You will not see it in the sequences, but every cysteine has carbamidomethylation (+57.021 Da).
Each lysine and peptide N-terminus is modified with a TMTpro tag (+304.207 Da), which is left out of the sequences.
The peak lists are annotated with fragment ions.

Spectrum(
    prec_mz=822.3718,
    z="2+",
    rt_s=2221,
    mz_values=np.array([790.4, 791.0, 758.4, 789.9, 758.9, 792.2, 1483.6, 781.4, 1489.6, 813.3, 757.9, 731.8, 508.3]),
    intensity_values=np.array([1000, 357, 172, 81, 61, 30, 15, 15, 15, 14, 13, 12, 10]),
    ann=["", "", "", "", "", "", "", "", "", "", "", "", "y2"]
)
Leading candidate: CCM(ox)GM(ox)CGK
Est. probability: 60%
Measured neutral mass: 1642.729 Da

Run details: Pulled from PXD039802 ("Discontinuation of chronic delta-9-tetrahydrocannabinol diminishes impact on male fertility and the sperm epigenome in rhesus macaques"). The specimen is from Macaca mulatta. Adult male rhesus macaques consumed daily THC edibles with stepwise dose increases, then stopped THC; each animal served as its own control. Seminal fluid was sampled before THC, at moderate and heavy THC doses, and after discontinuation, and compared by TMT quantitative proteomics. The proteins were cleaved with trypsin. The instrument used was Orbitrap Fusion. MS2 resolution: low (0.5 m/z tolerance).